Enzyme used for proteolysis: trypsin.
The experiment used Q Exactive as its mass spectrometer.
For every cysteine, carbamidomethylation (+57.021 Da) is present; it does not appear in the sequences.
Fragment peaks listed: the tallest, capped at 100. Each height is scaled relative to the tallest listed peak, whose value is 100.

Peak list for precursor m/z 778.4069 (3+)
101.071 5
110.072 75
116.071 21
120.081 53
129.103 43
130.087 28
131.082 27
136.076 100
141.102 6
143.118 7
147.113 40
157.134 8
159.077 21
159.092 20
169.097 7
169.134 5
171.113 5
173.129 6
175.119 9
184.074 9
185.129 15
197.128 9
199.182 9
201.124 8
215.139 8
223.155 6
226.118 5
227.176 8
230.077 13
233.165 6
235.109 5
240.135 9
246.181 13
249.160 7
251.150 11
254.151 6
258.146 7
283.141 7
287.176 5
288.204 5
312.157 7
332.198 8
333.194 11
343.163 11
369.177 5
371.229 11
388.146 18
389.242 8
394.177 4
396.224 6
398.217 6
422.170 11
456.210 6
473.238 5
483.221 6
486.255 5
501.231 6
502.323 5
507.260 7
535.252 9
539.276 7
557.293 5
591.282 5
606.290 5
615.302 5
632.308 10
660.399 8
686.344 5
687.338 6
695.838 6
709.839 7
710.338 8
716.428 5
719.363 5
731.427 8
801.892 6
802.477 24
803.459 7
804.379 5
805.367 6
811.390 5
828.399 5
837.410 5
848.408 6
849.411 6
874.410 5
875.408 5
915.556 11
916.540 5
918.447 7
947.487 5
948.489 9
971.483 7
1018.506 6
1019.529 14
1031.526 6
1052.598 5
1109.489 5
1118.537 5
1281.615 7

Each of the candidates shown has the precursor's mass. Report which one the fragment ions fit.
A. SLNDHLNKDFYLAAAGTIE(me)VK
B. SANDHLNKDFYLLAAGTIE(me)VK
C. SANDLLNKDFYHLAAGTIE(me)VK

Select C (SANDLLNKDFYHLAAGTIE(me)VK).

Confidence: strong
Marked peaks:
immonium Y: 136.076
immonium H: 110.072
immonium F: 120.081
y1-H2O: 129.103
y1: 147.113
y1-NH3: 130.087
a2: 131.082
y8: 802.477
b2: 159.077
b4: 388.146
internal-LA: 185.129
internal-ND: 230.077
y2: 246.181
y3-H2O: 371.229
internal-HL: 251.150
internal-NDL: 343.163
y9: 915.556
b11-H2O²⁺: 632.308
internal-LL-CO: 199.182
internal-TI-H2O: 197.128
b7-H2O: 710.338
internal-TI: 215.139
internal-LL: 227.176
y3: 389.242
y7: 731.427
y6: 660.399
internal-LA-CO: 157.134
b11: 1281.615
b9: 971.483
b12²⁺: 709.839
b5: 501.231
internal-HL-CO: 223.155
b5-H2O: 483.221
b14²⁺: 801.892
a5: 473.238
b10: 1118.537
y10: 1052.598
b15-H2O²⁺: 828.399
y4: 502.323
b15²⁺: 837.410